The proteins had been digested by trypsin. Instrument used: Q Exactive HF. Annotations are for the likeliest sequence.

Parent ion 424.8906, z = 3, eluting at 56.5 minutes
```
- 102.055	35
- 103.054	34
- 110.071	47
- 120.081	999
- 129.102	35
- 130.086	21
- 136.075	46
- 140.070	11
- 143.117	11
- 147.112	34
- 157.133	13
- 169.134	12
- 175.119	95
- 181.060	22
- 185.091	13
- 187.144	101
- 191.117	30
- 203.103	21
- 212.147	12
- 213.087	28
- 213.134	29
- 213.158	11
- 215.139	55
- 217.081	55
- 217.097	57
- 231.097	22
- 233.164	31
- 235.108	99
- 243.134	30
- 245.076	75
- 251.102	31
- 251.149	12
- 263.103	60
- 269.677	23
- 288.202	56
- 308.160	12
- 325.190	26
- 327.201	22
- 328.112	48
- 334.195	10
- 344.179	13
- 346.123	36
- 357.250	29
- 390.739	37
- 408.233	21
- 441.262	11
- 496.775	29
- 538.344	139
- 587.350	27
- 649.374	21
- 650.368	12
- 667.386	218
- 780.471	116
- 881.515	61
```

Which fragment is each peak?
175.119: y1 +R, 288.202: y2 +L, 213.134: y3++ +H, 538.344: y4 +L, 269.677: y4++, 667.386: y5 +E, 334.195: y5++, 780.471: y6 +I, 390.739: y6++, 881.515: y7 +T, 441.262: y7++, 263.103: b2 +FD, 408.233: y3-NH3, 649.374: y5-H2O, 325.190: y5-H2O++, 496.775: y8-H2O++, 235.108: a2, 187.144: internal TI-CO, 203.103: internal ET-CO, 213.087: internal ET-H2O, 215.139: internal TI, 217.081: internal DE-CO, 231.097: internal ET, 243.134: internal IE, 245.076: internal DE, 251.149: internal LH, 328.112: internal DET-H2O, 344.179: internal ETI, 346.123: internal DET, 102.055: immonium E, 110.071: immonium H, 120.081: immonium F

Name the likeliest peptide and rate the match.
1) FDETIELHLR [99%]

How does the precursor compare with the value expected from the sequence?
The calculated m/z equals 424.8909; accordingly, the error equals -0.8 ppm.

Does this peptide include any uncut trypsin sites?
None present.